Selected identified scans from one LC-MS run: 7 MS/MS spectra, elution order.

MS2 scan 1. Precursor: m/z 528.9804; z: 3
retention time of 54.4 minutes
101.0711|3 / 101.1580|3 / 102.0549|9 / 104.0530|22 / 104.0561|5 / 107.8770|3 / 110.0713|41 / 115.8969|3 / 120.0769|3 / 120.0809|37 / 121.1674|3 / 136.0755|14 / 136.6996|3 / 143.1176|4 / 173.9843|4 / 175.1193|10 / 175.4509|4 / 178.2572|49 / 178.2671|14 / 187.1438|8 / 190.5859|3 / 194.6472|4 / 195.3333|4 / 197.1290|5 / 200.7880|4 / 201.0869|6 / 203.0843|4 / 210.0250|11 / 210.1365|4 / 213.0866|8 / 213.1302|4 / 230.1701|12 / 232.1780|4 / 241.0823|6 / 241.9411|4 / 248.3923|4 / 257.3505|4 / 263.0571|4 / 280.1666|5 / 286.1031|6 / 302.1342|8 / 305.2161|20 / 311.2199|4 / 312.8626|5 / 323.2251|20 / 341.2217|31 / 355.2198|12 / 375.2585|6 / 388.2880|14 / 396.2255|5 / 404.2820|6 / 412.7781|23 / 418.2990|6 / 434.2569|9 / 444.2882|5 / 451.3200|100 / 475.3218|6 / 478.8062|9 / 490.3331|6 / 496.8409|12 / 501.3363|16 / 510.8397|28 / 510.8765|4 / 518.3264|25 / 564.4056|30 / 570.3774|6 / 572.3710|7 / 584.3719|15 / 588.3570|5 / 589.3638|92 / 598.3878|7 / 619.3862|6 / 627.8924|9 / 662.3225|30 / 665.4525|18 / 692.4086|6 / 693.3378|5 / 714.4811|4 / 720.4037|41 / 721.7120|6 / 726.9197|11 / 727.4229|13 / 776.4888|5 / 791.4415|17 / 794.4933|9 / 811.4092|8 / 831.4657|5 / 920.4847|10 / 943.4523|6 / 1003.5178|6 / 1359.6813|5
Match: [+304.2071]-GGVAMAETLK[+304.2071] (confident, 99%)
Fragment annotation: [(451.3200, "y1 +K[+304.2071]"), (564.4056, "y2 +L"), (665.4525, "y3 +T"), (794.4933, "y4 +E"), (518.3264, "b3 +[+304.2071]-GGV"), (589.3638, "b4 +A"), (720.4037, "b5 +M"), (791.4415, "b6 +A"), (920.4847, "b7 +E"), (776.4888, "y4-H2O"), (1003.5178, "b8-H2O"), (490.3331, "a3"), (692.4086, "a5"), (302.1342, "internal-AET"), (102.0549, "E immonium"), (104.0530, "M immonium"), (305.2161, "intact tag")]

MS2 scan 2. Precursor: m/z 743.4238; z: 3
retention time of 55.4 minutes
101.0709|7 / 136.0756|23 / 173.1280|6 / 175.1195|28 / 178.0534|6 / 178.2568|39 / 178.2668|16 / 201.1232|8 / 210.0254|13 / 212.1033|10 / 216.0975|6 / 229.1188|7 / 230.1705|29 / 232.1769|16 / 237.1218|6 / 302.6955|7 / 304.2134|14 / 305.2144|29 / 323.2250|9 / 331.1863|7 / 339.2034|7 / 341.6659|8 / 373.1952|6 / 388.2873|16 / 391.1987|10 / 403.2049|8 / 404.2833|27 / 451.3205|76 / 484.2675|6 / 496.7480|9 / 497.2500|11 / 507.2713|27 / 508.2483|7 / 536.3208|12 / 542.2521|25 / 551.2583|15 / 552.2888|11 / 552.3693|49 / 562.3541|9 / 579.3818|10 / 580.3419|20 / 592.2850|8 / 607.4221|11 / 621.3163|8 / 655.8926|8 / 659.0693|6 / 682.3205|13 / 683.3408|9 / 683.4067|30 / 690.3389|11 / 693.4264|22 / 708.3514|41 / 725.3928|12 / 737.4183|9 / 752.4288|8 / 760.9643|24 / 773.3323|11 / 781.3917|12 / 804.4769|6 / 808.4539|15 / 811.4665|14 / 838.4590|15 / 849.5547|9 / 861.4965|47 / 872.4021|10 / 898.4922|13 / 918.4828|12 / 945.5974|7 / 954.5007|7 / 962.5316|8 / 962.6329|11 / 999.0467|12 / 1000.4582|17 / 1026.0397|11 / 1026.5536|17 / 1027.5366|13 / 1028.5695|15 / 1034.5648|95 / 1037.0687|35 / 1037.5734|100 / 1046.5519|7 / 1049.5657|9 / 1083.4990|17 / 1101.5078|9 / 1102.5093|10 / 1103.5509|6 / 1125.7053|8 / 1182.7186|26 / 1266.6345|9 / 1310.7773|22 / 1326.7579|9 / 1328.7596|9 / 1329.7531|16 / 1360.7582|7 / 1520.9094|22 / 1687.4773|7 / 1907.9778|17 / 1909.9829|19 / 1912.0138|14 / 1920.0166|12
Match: [+304.2071]-SDGGSPIQGYIIEK[+304.2071]R (confident, 99%)
Fragment annotation: [(175.1195, "y1 +R"), (607.4221, "y2 +K[+304.2071]"), (304.2134, "y2 2+"), (849.5547, "y4 +IE"), (962.6329, "y5 +I"), (1125.7053, "y6 +Y"), (1182.7186, "y7 +G"), (1310.7773, "y8 +Q"), (655.8926, "y8 2+"), (1520.9094, "y10 +PI"), (760.9643, "y10 2+"), (804.4769, "y11 2+ +S"), (861.4965, "y13 2+ +GG"), (507.2713, "b2 +[+304.2071]-SD"), (621.3163, "b4 +GG"), (708.3514, "b5 +S"), (918.4828, "b7 +PI"), (1046.5519, "b8 +Q"), (1103.5509, "b9 +G"), (1266.6345, "b10 +Y"), (945.5974, "y5-NH3"), (690.3389, "b5-H2O"), (737.4183, "precursor-H2O 3+"), (339.2034, "internal-PIQ"), (101.0709, "Q immonium"), (136.0756, "Y immonium"), (305.2144, "intact tag")]
Apparently also in the isolation window: [+304.2071]-FAGIDGTSTYASGDQK[+304.2071]/3 at m/z 742.72, with y1 451.3205, y2 579.3818, b3 580.3419, b4 693.4264, b5 808.4539, y5 838.4590

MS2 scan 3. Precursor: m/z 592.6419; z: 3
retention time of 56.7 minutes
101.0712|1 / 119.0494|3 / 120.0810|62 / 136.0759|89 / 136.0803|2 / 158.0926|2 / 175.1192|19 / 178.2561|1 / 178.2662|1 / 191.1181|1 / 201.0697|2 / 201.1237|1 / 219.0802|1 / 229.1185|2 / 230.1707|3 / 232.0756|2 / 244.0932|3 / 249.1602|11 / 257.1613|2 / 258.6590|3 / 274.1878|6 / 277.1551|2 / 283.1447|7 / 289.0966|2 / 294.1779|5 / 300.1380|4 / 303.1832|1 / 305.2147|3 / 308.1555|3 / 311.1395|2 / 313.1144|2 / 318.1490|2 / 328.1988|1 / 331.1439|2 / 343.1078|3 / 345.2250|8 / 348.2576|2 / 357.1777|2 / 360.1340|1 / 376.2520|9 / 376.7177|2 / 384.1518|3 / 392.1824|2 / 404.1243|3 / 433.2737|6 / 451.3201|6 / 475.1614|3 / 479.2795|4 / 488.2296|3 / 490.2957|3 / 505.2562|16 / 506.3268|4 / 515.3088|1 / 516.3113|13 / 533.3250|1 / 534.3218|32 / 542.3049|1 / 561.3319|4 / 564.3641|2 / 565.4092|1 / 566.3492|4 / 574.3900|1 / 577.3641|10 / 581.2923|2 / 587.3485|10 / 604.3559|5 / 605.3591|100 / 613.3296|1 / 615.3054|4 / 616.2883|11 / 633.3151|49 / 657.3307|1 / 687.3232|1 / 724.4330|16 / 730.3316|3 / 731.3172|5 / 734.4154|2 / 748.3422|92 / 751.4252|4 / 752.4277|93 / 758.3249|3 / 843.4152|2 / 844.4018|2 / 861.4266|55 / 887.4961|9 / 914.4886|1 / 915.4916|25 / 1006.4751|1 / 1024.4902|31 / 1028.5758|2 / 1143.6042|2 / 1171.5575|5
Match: [+304.2071]-AGTAFYIDQC[+57.0215]AVR (confident, 99%)
Fragment annotation: [(175.1192, "y1 +R"), (274.1878, "y2 +V"), (345.2250, "y3 +A"), (505.2562, "y4 +C[+57.0215]"), (633.3151, "y5 +Q"), (748.3422, "y6 +D"), (861.4266, "y7 +I"), (1024.4902, "y8 +Y"), (1171.5575, "y9 +F"), (376.2520, "b1 +[+304.2071]-A"), (433.2737, "b2 +G"), (534.3218, "b3 +T"), (605.3591, "b4 +A"), (752.4277, "b5 +F"), (915.4916, "b6 +Y"), (1028.5758, "b7 +I"), (1143.6042, "b8 +D"), (158.0926, "y1-NH3"), (257.1613, "y2-NH3"), (328.1988, "y3-NH3"), (488.2296, "y4-NH3"), (616.2883, "y5-NH3"), (730.3316, "y6-H2O"), (731.3172, "y6-NH3"), (843.4152, "y7-H2O"), (844.4018, "y7-NH3"), (1006.4751, "y8-H2O"), (516.3113, "b3-H2O"), (587.3485, "b4-H2O"), (734.4154, "b5-H2O"), (348.2576, "a1"), (506.3268, "a3"), (577.3641, "a4"), (724.4330, "a5"), (887.4961, "a6"), (201.1237, "internal-ID-CO"), (229.1185, "internal-ID"), (232.0756, "internal-C[+57.0215]A"), (244.0932, "internal-DQ"), (249.1602, "internal-YI-CO"), (277.1551, "internal-YI"), (283.1447, "internal-FY-CO"), (289.0966, "internal-QC[+57.0215]"), (311.1395, "internal-FY"), (331.1439, "internal-C[+57.0215]AV"), (357.1777, "internal-IDQ"), (360.1340, "internal-QC[+57.0215]A"), (392.1824, "internal-YID"), (404.1243, "internal-DQC[+57.0215]"), (475.1614, "internal-DQC[+57.0215]A"), (101.0712, "Q immonium"), (120.0810, "F immonium"), (136.0759, "Y immonium"), (305.2147, "intact tag")]

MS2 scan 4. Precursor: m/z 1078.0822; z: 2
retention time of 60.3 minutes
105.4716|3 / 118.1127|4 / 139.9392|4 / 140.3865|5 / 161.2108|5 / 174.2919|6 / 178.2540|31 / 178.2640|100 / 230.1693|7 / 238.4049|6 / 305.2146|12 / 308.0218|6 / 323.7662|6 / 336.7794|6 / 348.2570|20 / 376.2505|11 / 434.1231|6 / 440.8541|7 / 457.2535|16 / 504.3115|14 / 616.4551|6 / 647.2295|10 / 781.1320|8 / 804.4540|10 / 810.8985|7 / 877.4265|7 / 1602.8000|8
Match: [+304.2071]-AQVSNVVYLYQEPQGR (probable, 90%)
Fragment annotation: [(457.2535, "y4"), (877.4265, "y7 +YQE"), (376.2505, "b1 +[+304.2071]-A"), (504.3115, "b2 +Q"), (804.4540, "b5 +VSN"), (348.2570, "a1"), (305.2146, "intact tag")]

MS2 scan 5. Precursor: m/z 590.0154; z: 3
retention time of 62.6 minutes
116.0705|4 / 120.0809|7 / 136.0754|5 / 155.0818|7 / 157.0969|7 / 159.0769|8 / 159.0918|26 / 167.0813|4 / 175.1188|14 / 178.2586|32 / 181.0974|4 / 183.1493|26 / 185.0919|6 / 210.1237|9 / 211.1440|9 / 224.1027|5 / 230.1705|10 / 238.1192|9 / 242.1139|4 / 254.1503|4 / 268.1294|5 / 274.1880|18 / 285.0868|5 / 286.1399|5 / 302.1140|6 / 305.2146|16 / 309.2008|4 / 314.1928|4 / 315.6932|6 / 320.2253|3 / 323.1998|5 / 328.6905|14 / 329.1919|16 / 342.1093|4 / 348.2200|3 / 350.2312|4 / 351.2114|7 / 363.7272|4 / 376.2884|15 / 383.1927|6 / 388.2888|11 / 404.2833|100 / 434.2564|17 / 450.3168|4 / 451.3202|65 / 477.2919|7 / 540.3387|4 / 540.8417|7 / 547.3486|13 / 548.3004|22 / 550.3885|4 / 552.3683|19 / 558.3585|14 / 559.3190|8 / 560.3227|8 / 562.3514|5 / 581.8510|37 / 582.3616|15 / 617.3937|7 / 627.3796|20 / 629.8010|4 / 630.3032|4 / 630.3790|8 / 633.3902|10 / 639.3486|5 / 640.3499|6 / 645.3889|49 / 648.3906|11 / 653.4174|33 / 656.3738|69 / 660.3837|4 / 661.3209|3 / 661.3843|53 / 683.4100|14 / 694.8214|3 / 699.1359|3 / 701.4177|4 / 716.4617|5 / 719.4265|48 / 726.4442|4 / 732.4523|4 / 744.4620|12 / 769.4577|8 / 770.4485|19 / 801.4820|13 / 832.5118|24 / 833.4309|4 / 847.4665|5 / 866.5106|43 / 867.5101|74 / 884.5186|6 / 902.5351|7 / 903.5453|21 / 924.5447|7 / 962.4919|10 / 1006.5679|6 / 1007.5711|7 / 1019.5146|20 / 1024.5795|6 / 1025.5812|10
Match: [+304.2071]-VPGSVGTPLPGVEVR (confident, 99%)
Fragment annotation: [(175.1188, "y1 +R"), (274.1880, "y2 +V"), (559.3190, "y5 +GVE"), (656.3738, "y6 +P"), (328.6905, "y6 2+"), (769.4577, "y7 +L"), (866.5106, "y8 +P"), (1024.5795, "y10 +GT"), (404.2833, "b1 +[+304.2071]-V"), (558.3585, "b3 +PG"), (645.3889, "b4 +S"), (744.4620, "b5 +V"), (801.4820, "b6 +G"), (902.5351, "b7 +T"), (639.3486, "y6-NH3"), (1006.5679, "y10-H2O"), (627.3796, "b4-H2O"), (726.4442, "b5-H2O"), (884.5186, "b7-H2O"), (376.2884, "a1"), (617.3937, "a4"), (716.4617, "a5"), (224.1027, "internal-PGS-H2O"), (242.1139, "internal-PGS"), (254.1503, "internal-PGV"), (268.1294, "internal-GVE-H2O"), (286.1399, "internal-GVE"), (383.1927, "internal-PGVE"), (305.2146, "intact tag"), (1007.5711, "y10-H2O isotope")]

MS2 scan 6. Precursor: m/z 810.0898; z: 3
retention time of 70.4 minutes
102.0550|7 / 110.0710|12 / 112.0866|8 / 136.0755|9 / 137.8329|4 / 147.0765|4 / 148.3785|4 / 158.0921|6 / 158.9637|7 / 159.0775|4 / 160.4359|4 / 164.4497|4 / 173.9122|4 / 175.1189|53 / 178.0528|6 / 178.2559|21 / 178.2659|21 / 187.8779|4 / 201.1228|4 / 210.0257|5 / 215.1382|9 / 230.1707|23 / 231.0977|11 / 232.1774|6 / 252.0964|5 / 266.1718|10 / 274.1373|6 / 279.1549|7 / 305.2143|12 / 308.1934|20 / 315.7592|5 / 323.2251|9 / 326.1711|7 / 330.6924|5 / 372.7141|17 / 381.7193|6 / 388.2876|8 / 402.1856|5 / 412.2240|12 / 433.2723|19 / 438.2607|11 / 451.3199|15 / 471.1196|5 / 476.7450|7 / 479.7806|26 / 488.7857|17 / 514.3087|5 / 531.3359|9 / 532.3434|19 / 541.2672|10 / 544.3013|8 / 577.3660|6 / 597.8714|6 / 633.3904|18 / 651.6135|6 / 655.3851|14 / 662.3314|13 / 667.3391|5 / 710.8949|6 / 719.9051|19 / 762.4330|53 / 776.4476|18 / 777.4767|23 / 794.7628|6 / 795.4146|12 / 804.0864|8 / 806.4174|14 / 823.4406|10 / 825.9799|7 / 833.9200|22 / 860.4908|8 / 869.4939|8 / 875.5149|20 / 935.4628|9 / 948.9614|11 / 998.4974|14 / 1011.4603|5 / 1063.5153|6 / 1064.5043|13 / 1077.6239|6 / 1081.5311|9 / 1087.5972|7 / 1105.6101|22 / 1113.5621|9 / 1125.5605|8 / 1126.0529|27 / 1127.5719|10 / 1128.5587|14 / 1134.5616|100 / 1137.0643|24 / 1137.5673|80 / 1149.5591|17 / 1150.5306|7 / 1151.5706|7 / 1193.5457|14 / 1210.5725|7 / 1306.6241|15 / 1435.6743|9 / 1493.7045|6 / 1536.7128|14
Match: [+304.2071]-QVTEITEIEEEYEISRR (confident, 99%)
Fragment annotation: [(175.1189, "y1 +R"), (531.3359, "y4 +ISR"), (266.1718, "y4 2+"), (330.6924, "y5 2+ +E"), (823.4406, "y6 +Y"), (412.2240, "y6 2+"), (476.7450, "y7 2+ +E"), (1081.5311, "y8 +E"), (541.2672, "y8 2+"), (1210.5725, "y9 +E"), (662.3314, "y10 2+ +I"), (833.9200, "y13 2+ +ITE"), (948.9614, "y15 2+ +TE"), (998.4974, "y16 2+ +V"), (433.2723, "b1 +[+304.2071]-Q"), (532.3434, "b2 +V"), (633.3904, "b3 +T"), (762.4330, "b4 +E"), (875.5149, "b5 +I"), (1105.6101, "b7 +TE"), (1127.5719, "b16 2+"), (158.0921, "y1-NH3"), (514.3087, "y4-NH3"), (806.4174, "y6-NH3"), (935.4628, "y7-NH3"), (1063.5153, "y8-H2O"), (1064.5043, "y8-NH3"), (1193.5457, "y9-NH3"), (1306.6241, "y10-NH3"), (1435.6743, "y11-NH3"), (1536.7128, "y12-NH3"), (1087.5972, "b7-H2O"), (804.0864, "precursor-H2O 3+"), (102.0550, "E immonium"), (112.0866, "R-NH3 immonium"), (136.0755, "Y immonium"), (305.2143, "intact tag")]

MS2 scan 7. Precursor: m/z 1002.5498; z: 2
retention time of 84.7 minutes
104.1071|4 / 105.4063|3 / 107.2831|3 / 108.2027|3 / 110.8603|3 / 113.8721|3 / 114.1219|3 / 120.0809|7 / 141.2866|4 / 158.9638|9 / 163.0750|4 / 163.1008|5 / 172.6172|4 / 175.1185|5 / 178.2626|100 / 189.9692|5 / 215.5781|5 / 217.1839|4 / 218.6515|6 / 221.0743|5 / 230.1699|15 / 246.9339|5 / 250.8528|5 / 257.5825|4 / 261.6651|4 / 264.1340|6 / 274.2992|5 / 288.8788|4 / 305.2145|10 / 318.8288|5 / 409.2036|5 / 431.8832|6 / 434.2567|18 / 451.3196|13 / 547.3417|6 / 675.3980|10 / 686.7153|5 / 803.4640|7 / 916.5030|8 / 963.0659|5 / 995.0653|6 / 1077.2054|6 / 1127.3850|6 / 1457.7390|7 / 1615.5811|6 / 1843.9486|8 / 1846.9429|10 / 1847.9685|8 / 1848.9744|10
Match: [+304.2071]-EIQQGVESWIALGNR (probable, 90%)
Fragment annotation: [(175.1185, "y1 +R"), (916.5030, "y8"), (1457.7390, "y13"), (434.2567, "b1 +[+304.2071]-E"), (547.3417, "b2 +I"), (675.3980, "b3 +Q"), (803.4640, "b4 +Q"), (305.2145, "intact tag")]

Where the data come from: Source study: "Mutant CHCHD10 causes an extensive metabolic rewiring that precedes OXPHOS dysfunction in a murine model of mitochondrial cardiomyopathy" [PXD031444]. Species of origin: Mus musculus. Sample details: material: heart. Cleavage enzyme: trypsin. Measured on Orbitrap Fusion Lumos (HCD).